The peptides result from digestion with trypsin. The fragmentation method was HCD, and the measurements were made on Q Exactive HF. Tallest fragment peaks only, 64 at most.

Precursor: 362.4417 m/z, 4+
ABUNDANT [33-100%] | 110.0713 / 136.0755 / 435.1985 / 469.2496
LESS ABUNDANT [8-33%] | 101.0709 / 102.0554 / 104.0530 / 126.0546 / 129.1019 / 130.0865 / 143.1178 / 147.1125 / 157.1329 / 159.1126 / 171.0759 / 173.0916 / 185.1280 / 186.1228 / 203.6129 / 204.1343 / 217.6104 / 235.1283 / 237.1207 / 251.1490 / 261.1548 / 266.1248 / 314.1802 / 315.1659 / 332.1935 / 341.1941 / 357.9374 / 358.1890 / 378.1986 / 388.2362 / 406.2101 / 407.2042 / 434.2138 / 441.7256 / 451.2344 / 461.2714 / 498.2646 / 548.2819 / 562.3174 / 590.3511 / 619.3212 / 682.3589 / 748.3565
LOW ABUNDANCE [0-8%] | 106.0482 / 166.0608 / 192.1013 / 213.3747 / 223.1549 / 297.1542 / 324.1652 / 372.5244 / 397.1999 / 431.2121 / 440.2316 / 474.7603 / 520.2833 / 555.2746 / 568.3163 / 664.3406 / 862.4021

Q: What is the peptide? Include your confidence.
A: QSVHLAENVHQGK
Match confidence: almost certain, 99%
Other contenders: -

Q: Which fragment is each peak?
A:
- 101.0709: a1
- 102.0554: imm. E
- 110.0713: imm. H
- 129.1019: y1-H2O
- 130.0865: y1-NH3
- 147.1125: y1
- 157.1329: internal-LA-CO
- 185.1280: internal-LA
- 186.1228: y2-H2O
- 204.1343: y2
- 217.6104: b4-H2O^2
- 223.1549: internal-HL-CO
- 235.1283: y4^2
- 251.1490: internal-HL
- 266.1248: internal-HQ
- 297.1542: b3-H2O
- 314.1802: y3-H2O
- 315.1659: b3
- 324.1652: internal-SVH
- 332.1935: y3
- 357.9374: prec-H2O^4
- 358.1890: prec-NH3^4
- 372.5244: b10^3
- 378.1986: y10^3
- 397.1999: y7-H2O^2
- 406.2101: y7^2
- 431.2121: b8-H2O^2
- 434.2138: b12^3
- 435.1985: b4-NH3
- 440.2316: y12^3
- 441.7256: y8^2
- 469.2496: y4
- 498.2646: y9^2
- 548.2819: b5-NH3
- 568.3163: y5
- 619.3212: b6-NH3
- 682.3589: y6
- 748.3565: b7-NH3
- 862.4021: b8-NH3

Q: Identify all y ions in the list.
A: y1, y2, y3, y4, y5, y6, y7, y8, y9, y10 and y12.

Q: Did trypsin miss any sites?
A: The peptide contains none.

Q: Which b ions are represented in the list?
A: b3, b10 and b12.

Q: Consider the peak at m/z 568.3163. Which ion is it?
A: For m/z 568.3163, the assignment is y5: the last 5 residues (VHQGK), charge 1+.